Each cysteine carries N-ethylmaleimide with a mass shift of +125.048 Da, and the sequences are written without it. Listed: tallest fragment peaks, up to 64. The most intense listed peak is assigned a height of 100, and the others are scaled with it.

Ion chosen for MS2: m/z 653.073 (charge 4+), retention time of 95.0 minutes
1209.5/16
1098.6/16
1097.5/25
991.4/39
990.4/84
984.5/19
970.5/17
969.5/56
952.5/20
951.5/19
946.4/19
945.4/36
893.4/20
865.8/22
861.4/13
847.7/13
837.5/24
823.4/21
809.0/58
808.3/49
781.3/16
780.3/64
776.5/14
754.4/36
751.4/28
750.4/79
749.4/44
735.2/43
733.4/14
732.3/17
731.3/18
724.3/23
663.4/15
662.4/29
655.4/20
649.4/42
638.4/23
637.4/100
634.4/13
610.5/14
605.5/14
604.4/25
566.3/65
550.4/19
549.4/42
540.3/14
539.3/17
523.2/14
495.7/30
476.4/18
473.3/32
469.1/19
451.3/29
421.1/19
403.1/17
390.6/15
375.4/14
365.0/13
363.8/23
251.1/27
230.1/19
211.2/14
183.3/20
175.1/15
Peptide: [+42.0106]-QHIVNDMNPGNLHLFINAYNSR
Confidence: 75%
Observed mass: 2608.263 Da
Explained peaks:
* 175.1 = y1
* 539.3 = y4
* 610.5 = y5
* 724.3 = y6
* 837.5 = y7
* 984.5 = y8
* 1097.5 = y9
* 549.4 = y9²⁺
* 808.3 = y14²⁺
* 865.8 = y15²⁺
* 421.1 = b3
* 211.2 = b3²⁺
* 634.4 = b5
* 749.4 = b6
* 375.4 = b6²⁺
* 731.3 = y12²⁺ or b6-H2O
* 1098.6 = y9+i

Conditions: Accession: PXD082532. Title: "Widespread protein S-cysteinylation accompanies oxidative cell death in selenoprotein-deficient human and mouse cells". Organisms in this study: Homo sapiens and Mus musculus. Experimental condition: extract: in-gel tryptic digest. The sample was digested using trypsin. MS/MS on Orbitrap Fusion Lumos, fragmentation by HCD. MS2 resolution: low (0.5 m/z tolerance).